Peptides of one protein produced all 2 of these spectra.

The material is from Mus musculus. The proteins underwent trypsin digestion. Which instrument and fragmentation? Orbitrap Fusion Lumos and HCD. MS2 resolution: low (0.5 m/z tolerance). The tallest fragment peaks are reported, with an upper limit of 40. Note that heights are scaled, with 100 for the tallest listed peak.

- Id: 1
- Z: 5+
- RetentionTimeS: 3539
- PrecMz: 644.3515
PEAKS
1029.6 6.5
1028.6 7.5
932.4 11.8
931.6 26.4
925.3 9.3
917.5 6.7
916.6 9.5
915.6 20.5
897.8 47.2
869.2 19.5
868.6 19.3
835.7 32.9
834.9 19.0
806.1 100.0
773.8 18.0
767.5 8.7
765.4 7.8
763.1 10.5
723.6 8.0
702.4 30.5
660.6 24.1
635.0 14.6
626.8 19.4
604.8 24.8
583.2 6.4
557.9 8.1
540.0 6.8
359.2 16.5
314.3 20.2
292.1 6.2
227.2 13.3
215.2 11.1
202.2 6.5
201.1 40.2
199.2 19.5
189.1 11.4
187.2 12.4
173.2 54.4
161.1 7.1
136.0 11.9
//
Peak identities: 359.2 (y3); 915.6 (y9); 1028.6 (y10); 583.2 (y11(2+)); 765.4 (y15(2+)); 540.0 (y16(3+)); 702.4 (y20(3+)); 773.8 (y22(3+)); 806.1 (y23(3+)); 834.9 (y24(3+)); 897.8 (y26(3+)); 931.6 (y27(3+)); 201.1 (b2); 314.3 (b3); 173.2 (a2); 557.9 (b11(2+) or b16-H2O(3+)); 868.6 (y17-H2O(2+) or y25(3+)); 916.6 (y9 iso1)
Likeliest peptide: SLILTSTSPTLPRPHSPLPGHLGSSPLDSPR
Conf.: 0.99

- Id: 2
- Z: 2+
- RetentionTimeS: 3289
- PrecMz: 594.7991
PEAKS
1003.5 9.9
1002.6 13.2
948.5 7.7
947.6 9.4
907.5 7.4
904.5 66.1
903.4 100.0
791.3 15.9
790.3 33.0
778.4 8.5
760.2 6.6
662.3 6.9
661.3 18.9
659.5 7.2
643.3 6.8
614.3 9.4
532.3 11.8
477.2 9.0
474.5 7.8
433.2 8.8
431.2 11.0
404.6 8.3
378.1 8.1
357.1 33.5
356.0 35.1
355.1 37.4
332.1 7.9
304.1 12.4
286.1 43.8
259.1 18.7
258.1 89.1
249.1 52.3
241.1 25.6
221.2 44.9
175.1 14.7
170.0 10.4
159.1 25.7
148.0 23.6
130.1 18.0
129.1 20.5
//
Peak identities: 175.1 (y1); 304.1 (y2); 433.2 (y3); 532.3 (y4); 661.3 (y5); 790.3 (y6); 903.4 (y7); 1002.6 (y8); 286.1 (b2); 643.3 (y5-H2O); 258.1 (a2); 662.3 (y5 iso1); 791.3 (y6 iso1); 904.5 (y7 iso1); 1003.5 (y8 iso1)
Likeliest peptide: WVLEEVEER
Conf.: 0.99

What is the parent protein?
Microtubule-associated serine/threonine-protein kinase 1 (Mast1, Q9R1L5).